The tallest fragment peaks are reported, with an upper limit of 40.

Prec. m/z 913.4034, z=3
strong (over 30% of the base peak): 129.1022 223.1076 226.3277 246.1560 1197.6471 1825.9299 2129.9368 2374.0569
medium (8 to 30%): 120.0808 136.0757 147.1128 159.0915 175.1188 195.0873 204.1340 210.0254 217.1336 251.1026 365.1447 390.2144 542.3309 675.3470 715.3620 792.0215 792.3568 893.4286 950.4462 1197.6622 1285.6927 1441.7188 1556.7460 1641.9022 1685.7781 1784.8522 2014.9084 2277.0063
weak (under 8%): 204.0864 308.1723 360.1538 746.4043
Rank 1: SYNPFDDDVEDEDTRPAPWKDAR (firm)
Calculated monoisotopic mass: 2737.1892 Da; Precursor error: -0.3 ppm; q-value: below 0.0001; Protein's organism: Rattus norvegicus; Neutral mass: 2737.188 Da; Residues the ladder does not order: S1-Y2, E12-D13, T14-D21
Explained peaks: y1 at 175.1188, y2 at 246.1560, y10 at 1197.6471, y12 at 1441.7188, y13 at 1556.7460, y14 at 1685.7781, y15 at 1784.8522, y16++ at 950.4462, y17 at 2014.9084, y18 at 2129.9368, y19 at 2277.0063, y20 at 2374.0569, y20+++ at 792.0215, b2 at 251.1026, b3 at 365.1447, a2 at 223.1076, int(PFD) at 360.1538, imm(F) at 120.0808, imm(Y) at 136.0757, imm(W) at 159.0915, y20+++ isotope at 792.3568

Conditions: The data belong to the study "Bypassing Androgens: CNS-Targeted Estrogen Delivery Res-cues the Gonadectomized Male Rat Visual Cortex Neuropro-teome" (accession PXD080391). The sample comes from Rattus norvegicus. Cleaved with trypsin. The instrument used was Orbitrap Exploris 480.